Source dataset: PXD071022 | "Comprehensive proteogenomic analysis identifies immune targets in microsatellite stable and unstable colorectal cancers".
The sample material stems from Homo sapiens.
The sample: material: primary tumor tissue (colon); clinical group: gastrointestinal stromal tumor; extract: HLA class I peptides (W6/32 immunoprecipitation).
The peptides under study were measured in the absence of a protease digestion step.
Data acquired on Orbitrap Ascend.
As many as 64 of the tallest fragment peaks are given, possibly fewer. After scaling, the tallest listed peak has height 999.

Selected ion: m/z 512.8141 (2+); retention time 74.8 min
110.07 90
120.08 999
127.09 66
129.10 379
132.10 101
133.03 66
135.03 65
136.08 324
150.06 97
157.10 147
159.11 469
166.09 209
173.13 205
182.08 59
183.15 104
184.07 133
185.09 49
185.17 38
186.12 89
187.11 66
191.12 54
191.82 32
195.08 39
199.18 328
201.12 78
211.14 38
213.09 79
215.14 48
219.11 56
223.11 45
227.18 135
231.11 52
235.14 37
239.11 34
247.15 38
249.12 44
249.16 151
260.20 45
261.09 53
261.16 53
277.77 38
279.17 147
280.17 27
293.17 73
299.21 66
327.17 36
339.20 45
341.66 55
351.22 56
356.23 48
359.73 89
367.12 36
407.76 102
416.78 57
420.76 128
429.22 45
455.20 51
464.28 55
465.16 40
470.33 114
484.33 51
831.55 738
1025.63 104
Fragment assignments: 166.09 is y(1) +F, 279.17 is y(2) +I, 186.12 is b(2) +KG, 299.21 is b(3) +I, 356.23 is b(4) +G, 484.33 is b(5) +K, 339.20 is b(4)-NH3, 120.08 is immonium F, 136.08 is immonium Y
Ranking: {"KGIGKVYIF": "firm, 99%"}
Molecular formula: C51H81N11O11
Theoretical neutral mass: 1023.6117 Da
Matched intensity: 27%
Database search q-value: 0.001